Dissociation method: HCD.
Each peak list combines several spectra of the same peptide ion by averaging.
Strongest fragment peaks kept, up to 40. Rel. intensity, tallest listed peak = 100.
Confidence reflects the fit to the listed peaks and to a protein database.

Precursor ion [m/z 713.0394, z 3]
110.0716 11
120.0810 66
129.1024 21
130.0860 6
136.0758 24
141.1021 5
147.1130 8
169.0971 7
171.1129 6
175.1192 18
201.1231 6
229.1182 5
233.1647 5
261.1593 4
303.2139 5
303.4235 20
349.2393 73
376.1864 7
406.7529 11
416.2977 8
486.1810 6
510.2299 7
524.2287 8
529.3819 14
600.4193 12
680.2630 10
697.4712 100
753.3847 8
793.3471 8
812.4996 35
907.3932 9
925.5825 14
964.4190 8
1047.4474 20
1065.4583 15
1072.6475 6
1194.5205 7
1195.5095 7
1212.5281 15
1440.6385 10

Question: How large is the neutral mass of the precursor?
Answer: Result 2136.096 Da; calc: (m/z − 1.00728) × 3.

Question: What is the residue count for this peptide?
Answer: Its length is 20 residues.

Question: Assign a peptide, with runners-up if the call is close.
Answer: Q(-17.03)GTDTGHLNGTFLDPALIKR
Est. probability: 0.99

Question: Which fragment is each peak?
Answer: immonium H (110.0716), immonium F (120.0810), PA-CO internal (141.1021), PA internal (169.0971), y1 (175.1192), LD-CO internal (201.1231), LD internal (229.1182), FL-CO internal (233.1647), FL internal (261.1593), y2 (303.2139), y6^2+ (349.2393), FLD internal (376.1864), y7^2+ (406.7529), y3 (416.2977), b5 (486.1810), b11-H2O^2+ (524.2287), y4 (529.3819), y5 (600.4193), b7 (680.2630), y6 (697.4712), b8 (793.3471), y7 (812.4996), b9 (907.3932), y8 (925.5825), b10 (964.4190), b11-H2O (1047.4474), b11 (1065.4583), y9 (1072.6475), b12-H2O (1194.5205), b12-NH3 (1195.5095), b12 (1212.5281), b14 (1440.6385)

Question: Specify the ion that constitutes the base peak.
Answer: The identity of the m/z 697.4712 peak is y6: the last 6 residues (PALIKR), charge 1+.

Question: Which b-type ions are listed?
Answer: b5, b7, b8, b9, b10, b11, b12 and b14.

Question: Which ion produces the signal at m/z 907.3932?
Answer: The peak at m/z 907.3932 belongs to b9, i.e. the first 9 residues (QGTDTGHLN), charge 1+.